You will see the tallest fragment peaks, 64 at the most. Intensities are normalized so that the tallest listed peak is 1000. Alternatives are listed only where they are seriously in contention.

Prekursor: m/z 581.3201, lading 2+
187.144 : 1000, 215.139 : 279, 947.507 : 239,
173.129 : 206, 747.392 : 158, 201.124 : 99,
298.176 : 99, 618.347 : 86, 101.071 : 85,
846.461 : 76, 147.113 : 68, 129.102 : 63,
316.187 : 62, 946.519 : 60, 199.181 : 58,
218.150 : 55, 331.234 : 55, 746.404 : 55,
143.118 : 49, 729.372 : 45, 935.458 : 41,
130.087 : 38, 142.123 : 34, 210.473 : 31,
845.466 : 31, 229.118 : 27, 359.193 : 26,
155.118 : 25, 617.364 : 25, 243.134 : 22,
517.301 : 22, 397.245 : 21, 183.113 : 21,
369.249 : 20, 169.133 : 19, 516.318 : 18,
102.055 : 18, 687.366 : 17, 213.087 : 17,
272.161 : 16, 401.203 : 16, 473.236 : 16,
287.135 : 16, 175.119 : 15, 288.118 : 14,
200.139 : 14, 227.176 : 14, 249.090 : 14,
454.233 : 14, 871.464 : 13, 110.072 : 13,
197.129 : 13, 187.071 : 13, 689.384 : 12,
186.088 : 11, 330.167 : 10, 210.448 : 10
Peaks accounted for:
| m/z | ion |
|---|---|
| 147.113 | y1 |
| 218.150 | y2 |
| 331.234 | y3 |
| 517.301 | y5 |
| 618.347 | y6 |
| 747.392 | y7 |
| 846.461 | y8 |
| 947.507 | y9 |
| 215.139 | b2 |
| 316.187 | b3 |
| 129.102 | y1-H2O |
| 130.087 | y1-NH3 |
| 200.139 | y2-H2O |
| 201.124 | y2-NH3 |
| 197.129 | b2-H2O |
| 298.176 | b3-H2O |
| 397.245 | b4-H2O |
| 187.144 | a2 |
| 187.071 | int GQ[Deamidated] |
| 229.118 | int VE |
| 243.134 | int Q[Deamidated]L |
| 288.118 | int ETG |
| 330.167 | int TVE |
| 401.203 | int TGQ[Deamidated]L |
| 102.055 | Imm-E |
Top candidate: TLTVETGQ[Deamidated]LAK (0.95)
Theoretical neutral mass: 1160.6289 Da | Precursor mass error: -2.8 ppm | Explained intensity: 71% | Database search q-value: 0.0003 | Organism: Bacillus subtilis | Measured neutral mass: 1160.626 Da | Order not fixed by the main ion series: T1-L2, G7-Q8

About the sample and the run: Derived from Bacillus subtilis subsp. subtilis str. 168. Sample details: strain: 168. enzyme=trypsin. Measurements were performed with Q Exactive as the instrument.